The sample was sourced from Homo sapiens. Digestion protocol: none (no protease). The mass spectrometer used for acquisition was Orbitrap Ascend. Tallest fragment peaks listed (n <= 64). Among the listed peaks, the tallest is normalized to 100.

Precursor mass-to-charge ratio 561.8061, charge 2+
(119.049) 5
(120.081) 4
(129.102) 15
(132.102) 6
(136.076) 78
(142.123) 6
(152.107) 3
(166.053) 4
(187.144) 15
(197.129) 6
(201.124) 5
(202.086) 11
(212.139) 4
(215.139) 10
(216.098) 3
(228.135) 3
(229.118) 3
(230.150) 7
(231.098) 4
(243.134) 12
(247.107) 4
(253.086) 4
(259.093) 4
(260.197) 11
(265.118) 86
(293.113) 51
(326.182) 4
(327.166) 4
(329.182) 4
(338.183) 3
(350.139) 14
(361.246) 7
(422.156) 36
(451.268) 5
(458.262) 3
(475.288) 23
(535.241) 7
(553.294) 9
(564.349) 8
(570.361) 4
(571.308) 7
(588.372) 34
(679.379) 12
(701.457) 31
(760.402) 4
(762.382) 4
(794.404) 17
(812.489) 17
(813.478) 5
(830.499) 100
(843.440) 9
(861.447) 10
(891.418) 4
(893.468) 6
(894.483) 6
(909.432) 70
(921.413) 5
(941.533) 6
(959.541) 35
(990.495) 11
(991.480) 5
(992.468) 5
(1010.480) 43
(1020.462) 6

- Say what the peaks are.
  132.102 is y1; 136.076 is imm Y; 212.139 is int(TK-18); 216.098 is int(NT); 228.135 is int(LN); 230.150 is int(TK); 231.098 is int(EE-28); 243.134 is int(EI); 259.093 is int(EE); 260.197 is y2; 265.118 is a2; 293.113 is b2; 329.182 is int(LNT); 361.246 is y3; 422.156 is b3; 458.262 is y4-17; 475.288 is y4; 535.241 is b4; 553.294 is prec-17(2+); 570.361 is y5-18; 588.372 is y5; 701.457 is y6; 812.489 is y7-18; 813.478 is y7-17; 830.499 is y7; 941.533 is y8-18; 959.541 is y8

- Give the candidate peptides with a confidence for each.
  YEEILNTKL
Assignment confidence: almost certain, 99%
Probably co-isolated: LTDDDLLRY (2+, m/z 562.29): 215.139 is b2; 338.183 is y2; 451.268 is y3; 564.349 is y4; 679.379 is y5; 794.404 is y6; 909.432 is y7; 1010.480 is y8